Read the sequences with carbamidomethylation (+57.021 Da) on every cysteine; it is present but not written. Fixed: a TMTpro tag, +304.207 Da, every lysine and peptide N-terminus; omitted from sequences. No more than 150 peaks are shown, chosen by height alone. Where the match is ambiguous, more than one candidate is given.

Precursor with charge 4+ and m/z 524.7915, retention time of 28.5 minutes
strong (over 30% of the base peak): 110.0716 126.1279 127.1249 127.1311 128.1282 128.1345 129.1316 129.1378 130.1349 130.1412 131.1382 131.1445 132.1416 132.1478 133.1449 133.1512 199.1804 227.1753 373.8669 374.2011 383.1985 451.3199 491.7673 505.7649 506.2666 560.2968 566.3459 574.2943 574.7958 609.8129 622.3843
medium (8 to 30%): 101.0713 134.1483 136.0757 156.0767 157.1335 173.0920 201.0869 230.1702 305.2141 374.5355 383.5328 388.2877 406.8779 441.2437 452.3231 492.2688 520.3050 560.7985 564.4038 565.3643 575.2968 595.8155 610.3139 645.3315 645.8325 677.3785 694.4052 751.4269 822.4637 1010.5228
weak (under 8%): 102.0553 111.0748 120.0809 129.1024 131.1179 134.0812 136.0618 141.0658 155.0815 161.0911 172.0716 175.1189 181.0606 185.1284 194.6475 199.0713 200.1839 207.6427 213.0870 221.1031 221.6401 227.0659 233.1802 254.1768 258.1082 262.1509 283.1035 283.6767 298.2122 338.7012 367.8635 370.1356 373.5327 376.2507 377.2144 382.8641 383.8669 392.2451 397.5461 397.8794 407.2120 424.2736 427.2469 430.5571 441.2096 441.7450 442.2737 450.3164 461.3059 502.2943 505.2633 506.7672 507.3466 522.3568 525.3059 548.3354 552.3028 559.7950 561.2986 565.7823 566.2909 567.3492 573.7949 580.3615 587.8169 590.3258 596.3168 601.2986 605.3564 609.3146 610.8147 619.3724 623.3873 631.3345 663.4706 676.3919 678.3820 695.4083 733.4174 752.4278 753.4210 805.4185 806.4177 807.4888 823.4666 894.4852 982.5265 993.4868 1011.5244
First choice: RYEQEHAAIQDK 99%
Precursor error: +2.9 ppm
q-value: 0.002
Protein's organism: Homo sapiens
Observed mass: 2095.137 Da
Residues the ladder does not order: R1-E3
Explained peaks: {"451.3199": "y1", "566.3459": "y2", "283.6767": "y2^2", "694.4052": "y3", "807.4888": "y4", "753.4210": "b3", "377.2144": "b3^2", "441.2437": "b4^2", "1010.5228": "b5", "505.7649": "b5^2", "574.2943": "b6^2", "383.1985": "b6^3", "609.8129": "b7^2", "406.8779": "b7^3", "645.3315": "b8^2", "430.5571": "b8^3", "548.3354": "y2-18", "676.3919": "y3-18", "677.3785": "y3-17", "338.7012": "y3-18^2", "993.4868": "b5-17", "565.7823": "b6-17^2", "601.2986": "b7-17^2", "982.5265": "a5", "157.1335": "int(AI-28)", "185.1284": "int(AI)", "258.1082": "int(EQ)", "101.0713": "imm. Q", "102.0553": "imm. E", "110.0716": "imm. H", "136.0757": "imm. Y", "305.2141": "tag ion", "126.1279": "reporter ion", "127.1249": "reporter ion", "127.1311": "reporter ion", "128.1282": "reporter ion", "128.1345": "reporter ion", "129.1316": "reporter ion", "129.1378": "reporter ion", "130.1349": "reporter ion", "130.1412": "reporter ion", "131.1382": "reporter ion", "131.1445": "reporter ion", "132.1416": "reporter ion", "132.1478": "reporter ion", "133.1449": "reporter ion", "133.1512": "reporter ion", "134.1483": "reporter ion", "111.0748": "imm. H iso1", "383.5328": "b6^3 iso1", "383.8669": "b6^3 iso2", "407.2120": "b7^3 iso1", "441.7450": "b4^2 iso1", "452.3231": "y1 iso1", "506.2666": "b5^2 iso1", "506.7672": "b5^2 iso2", "567.3492": "y2 iso1", "574.7958": "b6^2 iso1", "575.2968": "b6^2 iso2", "610.3139": "b7^2 iso1", "610.8147": "b7^2 iso2", "645.8325": "b8^2 iso1", "678.3820": "y3-17 iso1", "695.4083": "y3 iso1", "1011.5244": "b5 iso1"}

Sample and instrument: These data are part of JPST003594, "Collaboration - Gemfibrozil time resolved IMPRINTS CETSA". In terms of species, the sample is from Homo sapiens. The sample: strain: PC3; fraction: 5. Digestion enzyme: trypsin. How were the spectra acquired? On Q Exactive, using HCD.